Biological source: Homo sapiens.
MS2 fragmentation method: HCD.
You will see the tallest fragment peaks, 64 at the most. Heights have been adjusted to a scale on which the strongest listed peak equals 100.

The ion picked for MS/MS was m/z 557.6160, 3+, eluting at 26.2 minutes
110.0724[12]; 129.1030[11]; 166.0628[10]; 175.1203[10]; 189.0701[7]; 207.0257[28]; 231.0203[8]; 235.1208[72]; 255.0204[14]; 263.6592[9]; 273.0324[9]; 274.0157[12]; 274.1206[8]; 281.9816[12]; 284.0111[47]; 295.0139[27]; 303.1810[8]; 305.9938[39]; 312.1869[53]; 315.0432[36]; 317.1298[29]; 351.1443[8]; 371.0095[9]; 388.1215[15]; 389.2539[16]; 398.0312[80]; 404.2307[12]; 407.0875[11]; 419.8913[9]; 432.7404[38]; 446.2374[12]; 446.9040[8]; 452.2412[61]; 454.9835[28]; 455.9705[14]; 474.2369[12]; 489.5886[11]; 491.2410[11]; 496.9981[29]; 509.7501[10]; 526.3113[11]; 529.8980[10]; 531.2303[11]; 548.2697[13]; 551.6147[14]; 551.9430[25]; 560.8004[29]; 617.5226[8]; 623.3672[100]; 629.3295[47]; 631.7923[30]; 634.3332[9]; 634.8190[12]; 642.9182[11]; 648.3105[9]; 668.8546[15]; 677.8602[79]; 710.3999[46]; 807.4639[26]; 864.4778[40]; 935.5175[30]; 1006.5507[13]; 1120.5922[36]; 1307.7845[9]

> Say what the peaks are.
y1 = 175.1203; y3 = 389.2539; y4 = 526.3113; y4++ = 263.6592; y5 = 623.3672; y5++ = 312.1869; y6 = 710.3999; y7++ = 404.2307; y8 = 864.4778; y8++ = 432.7404; y9 = 935.5175; y10 = 1006.5507; y11 = 1120.5922; y11++ = 560.8004; y12++ = 629.3295; y13++ = 677.8602; y13+++ = 452.2412; b2 = 189.0701; b3 = 317.1298; y5-H2O++ = 303.1810; y13-H2O++ = 668.8546; precursor-H2O+++ = 551.6147; precursor-NH3+++ = 551.9430; internal PH = 235.1208; internal PHNAA = 491.2410; immonium H = 110.0724

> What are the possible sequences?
{"MGQPHNAAGPSPHTLR": "99%"}